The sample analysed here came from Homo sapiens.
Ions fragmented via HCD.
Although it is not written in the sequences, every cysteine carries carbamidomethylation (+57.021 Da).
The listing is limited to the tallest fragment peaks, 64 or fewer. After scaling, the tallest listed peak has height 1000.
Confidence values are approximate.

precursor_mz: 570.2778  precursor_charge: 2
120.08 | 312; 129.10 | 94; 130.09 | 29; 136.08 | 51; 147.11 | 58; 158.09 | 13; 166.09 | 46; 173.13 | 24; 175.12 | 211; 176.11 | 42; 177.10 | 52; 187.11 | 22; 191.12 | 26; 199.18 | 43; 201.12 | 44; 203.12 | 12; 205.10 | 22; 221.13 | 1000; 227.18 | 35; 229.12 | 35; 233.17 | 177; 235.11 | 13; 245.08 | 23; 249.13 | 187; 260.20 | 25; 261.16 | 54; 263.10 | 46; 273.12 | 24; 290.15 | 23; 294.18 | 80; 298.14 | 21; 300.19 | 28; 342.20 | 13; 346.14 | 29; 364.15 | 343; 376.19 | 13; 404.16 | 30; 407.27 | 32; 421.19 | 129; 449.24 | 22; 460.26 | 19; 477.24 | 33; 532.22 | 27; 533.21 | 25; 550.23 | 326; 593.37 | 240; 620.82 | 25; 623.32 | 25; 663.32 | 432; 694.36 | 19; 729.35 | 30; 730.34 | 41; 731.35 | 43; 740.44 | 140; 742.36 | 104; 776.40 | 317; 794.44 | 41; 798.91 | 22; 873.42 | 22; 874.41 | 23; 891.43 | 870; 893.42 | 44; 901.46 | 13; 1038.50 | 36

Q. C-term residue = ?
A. The residue is arginine (R).

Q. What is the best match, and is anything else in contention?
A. TFDLLEMDR (99%)

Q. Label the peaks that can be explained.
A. F immonium = 120.08; y_1-17 = 158.09; y_1 = 175.12; internal LL-28 = 199.18; internal DL-28 = 201.12; a_2 = 221.13; internal LL = 227.18; internal DL = 229.12; internal FD-28 = 235.11; b_2 = 249.13; internal FD = 263.10; y_2-17 = 273.12; y_2 = 290.15; internal DLL = 342.20; b_3-18 = 346.14; b_3 = 364.15; internal FDL = 376.19; y_3-17 = 404.16; y_3 = 421.19; a_4 = 449.24; b_4 = 477.24; y_4-18 = 532.22; y_4-17 = 533.21; y_4 = 550.23; y_5 = 663.32; y_6 = 776.40; y_7-18 = 873.42; y_7-17 = 874.41; y_7 = 891.43; y_8 = 1038.50